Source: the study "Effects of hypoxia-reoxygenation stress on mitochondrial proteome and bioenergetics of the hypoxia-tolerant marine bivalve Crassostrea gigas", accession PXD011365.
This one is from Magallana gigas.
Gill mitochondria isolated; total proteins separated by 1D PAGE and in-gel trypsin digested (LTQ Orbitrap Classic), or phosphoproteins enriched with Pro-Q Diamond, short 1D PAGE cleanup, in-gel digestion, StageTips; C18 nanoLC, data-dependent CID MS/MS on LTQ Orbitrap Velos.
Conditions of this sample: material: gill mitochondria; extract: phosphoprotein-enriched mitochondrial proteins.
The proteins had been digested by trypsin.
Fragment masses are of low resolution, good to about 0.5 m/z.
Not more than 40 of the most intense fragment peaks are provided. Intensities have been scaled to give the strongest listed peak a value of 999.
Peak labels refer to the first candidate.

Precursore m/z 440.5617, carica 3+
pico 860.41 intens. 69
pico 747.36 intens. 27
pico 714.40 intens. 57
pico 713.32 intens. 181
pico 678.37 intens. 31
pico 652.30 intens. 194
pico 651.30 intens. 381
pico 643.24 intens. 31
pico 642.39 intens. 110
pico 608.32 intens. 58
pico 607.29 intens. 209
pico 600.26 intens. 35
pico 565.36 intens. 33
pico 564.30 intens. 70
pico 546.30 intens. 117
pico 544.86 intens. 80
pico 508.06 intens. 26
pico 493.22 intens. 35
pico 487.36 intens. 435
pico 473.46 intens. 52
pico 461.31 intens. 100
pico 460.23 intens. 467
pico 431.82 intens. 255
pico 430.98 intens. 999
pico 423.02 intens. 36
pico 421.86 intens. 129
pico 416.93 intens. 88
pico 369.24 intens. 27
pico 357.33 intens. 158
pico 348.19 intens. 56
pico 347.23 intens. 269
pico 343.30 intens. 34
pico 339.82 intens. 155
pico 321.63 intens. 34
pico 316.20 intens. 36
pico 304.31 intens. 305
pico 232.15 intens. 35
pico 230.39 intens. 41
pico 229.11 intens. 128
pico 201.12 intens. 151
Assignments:
- y(2) +GR, 232.15
- y(3) +D, 347.23
- y(4) +L, 460.23
- y(5) +F, 607.29
- y(5)²⁺, 304.31
- y(6) +A, 678.37
- y(6)²⁺, 339.82
- b(6), 642.39
- b(6)²⁺, 321.63
- b(7) +A, 713.32
- b(7)²⁺, 357.33
- b(8) +F, 860.41
- b(8)²⁺, 430.98
- b(9)²⁺ +L, 487.36
- b(10)²⁺ +D, 544.86
- b(8)-H2O²⁺, 421.86
- b(11)-H2O²⁺, 564.30
- y(5) isotope, 608.32
- b(6) isotope, 643.24
- b(7) isotope, 714.40
Assignment: IREDGAAFLDGR (very high)
Formula: C56H90N18O19
Monoisotopic mass: 1318.6630 Da
Explained intensity: 68%
Precursor neutral mass: 1318.663 Da
Order taken from the database: I1-A6, G11-R12